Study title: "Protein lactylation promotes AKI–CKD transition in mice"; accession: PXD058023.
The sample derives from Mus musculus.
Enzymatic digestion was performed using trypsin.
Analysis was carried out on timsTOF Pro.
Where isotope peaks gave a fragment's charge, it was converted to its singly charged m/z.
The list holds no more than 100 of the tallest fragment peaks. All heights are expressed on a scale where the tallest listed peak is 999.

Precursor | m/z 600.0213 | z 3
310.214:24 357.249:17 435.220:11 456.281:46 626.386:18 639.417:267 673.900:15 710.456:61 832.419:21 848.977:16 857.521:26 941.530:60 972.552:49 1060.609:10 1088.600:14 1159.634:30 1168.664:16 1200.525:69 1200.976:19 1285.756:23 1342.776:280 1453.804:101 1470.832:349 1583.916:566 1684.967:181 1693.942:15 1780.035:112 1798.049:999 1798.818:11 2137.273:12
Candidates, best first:
1) LTIQGLK[+72.0211]DFAPGKPLK, 0.85
Modified residues: lactylation on K7
Molecular formula: C84H140N20O23
Mass error: +1.1 ppm
Bond coverage: 11 of 15
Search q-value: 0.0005
Observed mass: 1797.042 Da
Order not fixed by the main ion series: P11-K13, P14-K16
Fragment ions: b3-H2O (310.214), y3 (357.249), b4 (456.281), b6 (626.386), y6 (639.417), y7 (710.456), y8 (857.521), b8 (941.530), y9 (972.552), a9 (1060.609), b9 (1088.600), b10 (1159.634), y11 (1285.756), y12 (1342.776), y13-NH3 (1453.804), y13 (1470.832), y14 (1583.916), y15 (1684.967), parent (1798.049)